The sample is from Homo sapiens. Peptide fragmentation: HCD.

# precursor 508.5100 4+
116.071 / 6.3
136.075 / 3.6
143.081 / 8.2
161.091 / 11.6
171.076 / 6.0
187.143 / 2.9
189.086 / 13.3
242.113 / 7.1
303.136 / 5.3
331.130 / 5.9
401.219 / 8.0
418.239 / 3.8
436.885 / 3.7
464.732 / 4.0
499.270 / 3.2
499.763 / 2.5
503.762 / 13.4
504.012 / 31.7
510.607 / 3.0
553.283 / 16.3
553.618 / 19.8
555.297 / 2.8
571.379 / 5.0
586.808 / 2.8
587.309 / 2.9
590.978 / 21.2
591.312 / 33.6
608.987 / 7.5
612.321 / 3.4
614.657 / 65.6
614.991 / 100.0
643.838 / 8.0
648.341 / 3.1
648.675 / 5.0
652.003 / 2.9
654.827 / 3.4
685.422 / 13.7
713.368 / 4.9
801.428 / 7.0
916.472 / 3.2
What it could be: {"STALERPSFLSQ[+0.9840]TGHGVSR": "favoured", "STALERPSFLSQTGHGVSR with an M+1 precursor": "outside chance"}
A deamidated peptide is hard to tell from a heavier isotope of the unmodified one.
From protein: F-BAR domain only protein 1 (FCHO1, O14526) | Species: Homo sapiens
Ion assignments (first sequence): a2 at 161.091; b2-H2O at 171.076; b2 at 189.086; b3-H2O at 242.113; y4-NH3 at 401.219; y4 at 418.239; precursor-H2O^4 at 504.012; y14^3 at 510.607; y15^3 at 553.618; y5 at 555.297; b11-NH3^2 at 586.808; b11-NH3^2 M+1 at 587.309; y16^3 at 591.312; y6 at 612.321; y17^3 at 614.991; y18^3 at 648.675; y7 at 713.368